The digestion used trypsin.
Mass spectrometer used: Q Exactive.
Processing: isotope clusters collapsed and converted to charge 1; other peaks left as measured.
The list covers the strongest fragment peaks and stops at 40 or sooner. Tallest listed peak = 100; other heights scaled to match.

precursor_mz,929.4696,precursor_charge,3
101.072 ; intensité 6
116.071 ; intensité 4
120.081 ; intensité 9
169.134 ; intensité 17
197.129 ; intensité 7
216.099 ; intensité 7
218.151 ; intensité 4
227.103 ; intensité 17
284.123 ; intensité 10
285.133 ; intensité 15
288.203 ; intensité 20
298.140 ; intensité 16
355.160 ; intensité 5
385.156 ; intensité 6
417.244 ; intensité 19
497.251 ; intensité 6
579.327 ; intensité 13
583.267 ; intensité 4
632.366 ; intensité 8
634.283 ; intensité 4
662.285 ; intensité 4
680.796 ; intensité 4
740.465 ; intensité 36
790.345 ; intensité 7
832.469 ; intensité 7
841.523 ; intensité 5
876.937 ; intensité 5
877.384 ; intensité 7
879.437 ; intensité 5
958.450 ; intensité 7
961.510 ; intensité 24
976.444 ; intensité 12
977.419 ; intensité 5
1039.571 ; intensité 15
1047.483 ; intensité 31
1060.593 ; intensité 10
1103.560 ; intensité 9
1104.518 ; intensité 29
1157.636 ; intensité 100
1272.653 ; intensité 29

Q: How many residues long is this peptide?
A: 26 amino acid residues.

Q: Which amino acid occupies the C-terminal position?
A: K, lysine.

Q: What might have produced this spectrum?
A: FHVDYQSVAGPEALDPVESLVESVAK
Confidence in the match: very strong
Close rivals: none close

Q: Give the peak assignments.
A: imm Q at 101.072, imm F at 120.081, int(PV-CO) at 169.134, int(PV) at 197.129, int(QS) at 216.099, y2 at 218.151, int(PE) at 227.103, int(GPE) at 284.123, b2 at 285.133, int(PEA) at 298.140, int(AGPE) at 355.160, y11++ at 579.327, y6 at 632.366, b5 at 662.285, b6 at 790.345, y8 at 832.469, b7 at 877.384, b8-H2O at 958.450, y9 at 961.510, b8 at 976.444, b9 at 1047.483, y10 at 1060.593, b10 at 1104.518, y11 at 1157.636, y12 at 1272.653

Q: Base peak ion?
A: m/z 1157.636: y11, the last 11 residues (PVESLVESVAK), charge 1+.

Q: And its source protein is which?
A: GOLD domain-containing protein (Tb08.6H23.300, Q57U42), residues 118 to 143.

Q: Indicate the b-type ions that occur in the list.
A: b2, b5, b6, b7, b8, b9 and b10.